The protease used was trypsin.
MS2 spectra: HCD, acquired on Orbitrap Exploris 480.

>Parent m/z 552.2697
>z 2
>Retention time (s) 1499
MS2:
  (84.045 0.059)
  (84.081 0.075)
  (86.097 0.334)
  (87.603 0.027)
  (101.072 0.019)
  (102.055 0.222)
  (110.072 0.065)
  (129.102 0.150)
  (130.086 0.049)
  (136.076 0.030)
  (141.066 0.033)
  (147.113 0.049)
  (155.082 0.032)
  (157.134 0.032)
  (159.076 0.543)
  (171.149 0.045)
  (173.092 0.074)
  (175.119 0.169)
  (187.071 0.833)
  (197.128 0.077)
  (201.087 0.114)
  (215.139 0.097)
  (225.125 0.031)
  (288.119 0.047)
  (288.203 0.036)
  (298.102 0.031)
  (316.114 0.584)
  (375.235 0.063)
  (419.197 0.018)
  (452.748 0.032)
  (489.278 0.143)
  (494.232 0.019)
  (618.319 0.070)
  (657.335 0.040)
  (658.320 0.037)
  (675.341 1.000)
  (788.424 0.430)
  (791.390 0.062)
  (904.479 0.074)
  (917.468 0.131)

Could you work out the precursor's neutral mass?
By the relation M = (m/z − 1.00728) × 2, M is 1102.525 Da.

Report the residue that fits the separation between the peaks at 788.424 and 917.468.
The separation is 129.044, consistent with glutamate (E) at residue mass 129.043.

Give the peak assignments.
175.12 y1, 288.20 y2, 375.24 y3, 489.28 y4, 618.32 y5, 675.34 y6, 788.42 y7, 917.47 y8, 187.07 b2, 316.11 b3, 657.34 y6-H2O, 658.32 y6-NH3, 298.10 b3-H2O, 159.08 a2, 288.12 a3, 173.09 internal-AE-CO, 201.09 internal-AE, 84.05 imm E-H2O, 86.10 imm L/I, 102.06 imm E

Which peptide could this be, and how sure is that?
DAEIGENSIR, secure, 99%

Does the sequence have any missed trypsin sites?
No missed cleavages.

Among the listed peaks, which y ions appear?
y1, y2, y3, y4, y5, y6, y7 and y8.